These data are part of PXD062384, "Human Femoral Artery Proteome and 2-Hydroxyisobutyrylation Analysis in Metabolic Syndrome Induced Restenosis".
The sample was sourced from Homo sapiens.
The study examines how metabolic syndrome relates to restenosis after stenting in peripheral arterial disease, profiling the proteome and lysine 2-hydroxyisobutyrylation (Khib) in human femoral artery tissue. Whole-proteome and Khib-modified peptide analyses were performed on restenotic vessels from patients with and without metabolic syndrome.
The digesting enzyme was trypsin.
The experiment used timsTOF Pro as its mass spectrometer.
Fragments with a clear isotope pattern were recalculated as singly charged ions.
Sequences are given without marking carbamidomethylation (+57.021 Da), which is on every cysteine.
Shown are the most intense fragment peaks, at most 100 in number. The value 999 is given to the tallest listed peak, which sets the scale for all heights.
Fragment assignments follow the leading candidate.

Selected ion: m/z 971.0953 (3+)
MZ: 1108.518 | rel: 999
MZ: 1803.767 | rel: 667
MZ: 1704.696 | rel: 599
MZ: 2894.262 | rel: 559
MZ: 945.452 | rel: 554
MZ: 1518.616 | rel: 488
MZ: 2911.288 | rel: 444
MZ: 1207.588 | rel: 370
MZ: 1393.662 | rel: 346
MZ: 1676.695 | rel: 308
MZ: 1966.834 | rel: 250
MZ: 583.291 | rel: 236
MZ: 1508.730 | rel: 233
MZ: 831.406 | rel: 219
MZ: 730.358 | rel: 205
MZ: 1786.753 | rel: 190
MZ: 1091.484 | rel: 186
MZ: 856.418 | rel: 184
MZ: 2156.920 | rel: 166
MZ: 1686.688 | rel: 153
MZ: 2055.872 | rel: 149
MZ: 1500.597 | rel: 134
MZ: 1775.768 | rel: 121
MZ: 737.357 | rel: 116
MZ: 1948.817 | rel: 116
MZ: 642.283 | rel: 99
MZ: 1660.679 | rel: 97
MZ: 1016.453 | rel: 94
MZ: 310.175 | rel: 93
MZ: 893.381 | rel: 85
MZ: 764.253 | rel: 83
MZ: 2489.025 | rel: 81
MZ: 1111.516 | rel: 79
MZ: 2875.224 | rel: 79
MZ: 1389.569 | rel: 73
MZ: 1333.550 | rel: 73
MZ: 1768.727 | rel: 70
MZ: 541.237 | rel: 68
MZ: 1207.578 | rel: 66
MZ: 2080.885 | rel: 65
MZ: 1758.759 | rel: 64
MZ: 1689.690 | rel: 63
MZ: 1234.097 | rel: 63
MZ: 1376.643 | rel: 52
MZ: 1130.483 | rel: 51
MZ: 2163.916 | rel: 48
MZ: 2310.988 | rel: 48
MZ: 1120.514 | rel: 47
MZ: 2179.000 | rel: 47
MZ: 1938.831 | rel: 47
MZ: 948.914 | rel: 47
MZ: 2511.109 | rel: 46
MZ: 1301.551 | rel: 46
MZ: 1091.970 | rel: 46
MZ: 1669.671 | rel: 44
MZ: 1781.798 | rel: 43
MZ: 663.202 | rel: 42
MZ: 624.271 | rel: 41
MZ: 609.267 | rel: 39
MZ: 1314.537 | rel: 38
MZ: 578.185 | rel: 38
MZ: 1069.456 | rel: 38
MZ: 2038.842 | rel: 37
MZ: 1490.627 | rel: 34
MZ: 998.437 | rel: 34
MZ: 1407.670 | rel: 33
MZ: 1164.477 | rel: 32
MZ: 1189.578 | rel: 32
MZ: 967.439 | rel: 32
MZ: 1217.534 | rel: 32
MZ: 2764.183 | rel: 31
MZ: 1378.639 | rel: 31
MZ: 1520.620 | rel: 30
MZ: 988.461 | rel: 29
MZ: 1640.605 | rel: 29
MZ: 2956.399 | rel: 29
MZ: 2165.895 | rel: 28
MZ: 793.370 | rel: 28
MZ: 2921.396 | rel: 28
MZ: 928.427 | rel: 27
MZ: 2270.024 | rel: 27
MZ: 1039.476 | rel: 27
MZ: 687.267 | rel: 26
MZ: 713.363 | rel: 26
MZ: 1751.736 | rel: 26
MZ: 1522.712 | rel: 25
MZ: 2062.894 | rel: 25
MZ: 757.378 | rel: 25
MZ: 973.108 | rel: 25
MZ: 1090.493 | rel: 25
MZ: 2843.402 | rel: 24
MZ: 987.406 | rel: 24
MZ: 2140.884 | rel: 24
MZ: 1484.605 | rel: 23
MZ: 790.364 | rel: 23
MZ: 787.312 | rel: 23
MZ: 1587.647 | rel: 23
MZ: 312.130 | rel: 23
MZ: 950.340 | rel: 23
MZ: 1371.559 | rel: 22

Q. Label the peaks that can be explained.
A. 1108.518: y(8) | 1803.767: b(16) | 1704.696: b(15) | 945.452: y(7) | 1518.616: b(14) | 2911.288: prec | 1393.662: y(10) | 1676.695: a(15) | 1966.834: b(17) | 583.291: y(4) | 831.406: y(6) | 730.358: y(5) | 1786.753: b(16)-17 | 1091.484: y(8)-17 | 856.418: b(8) | 2156.920: y(17) | 1686.688: b(15)-18 | 2055.872: y(16) | 1500.597: b(14)-18 | 1775.768: a(16) | 737.357: b(7)-18 | 1948.817: b(17)-18 | 642.283: b(6) | 1016.453: b(9) | 310.175: y(2) | 893.381: b(16)-18(2+) | 2489.025: b(21) | 1389.569: b(13) | 541.237: b(5) | 1207.578: y(9) | 2080.885: b(18) | 1376.643: y(10)-17 | 1130.483: b(10) | 2163.916: b(19)-18 | 2310.988: b(20)-18 | 1938.831: a(17) | 1301.551: b(22)(2+) | 1781.798: y(14) | 624.271: b(6)-18 | 609.267: b(11)(2+) | 1314.537: b(12)-18 | 2038.842: y(16)-17 | 1490.627: a(14) | 998.437: b(9)-18 | 1189.578: y(9)-18 | 1217.534: b(11) | 988.461: a(9) | 928.427: y(7)-17 | 2270.024: y(18) | 1522.712: y(11) | 2062.894: b(18)-18 | 1090.493: y(8)-18 | 790.364: y(12)(2+) | 312.130: b(3) | 1371.559: b(13)-18

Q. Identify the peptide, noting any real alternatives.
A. SHSTQTLTCNSDGEWVYNTFCIYK (confidence 99%)

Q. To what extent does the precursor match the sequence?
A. Theoretical m/z = 971.0936, thus error = +1.8 ppm.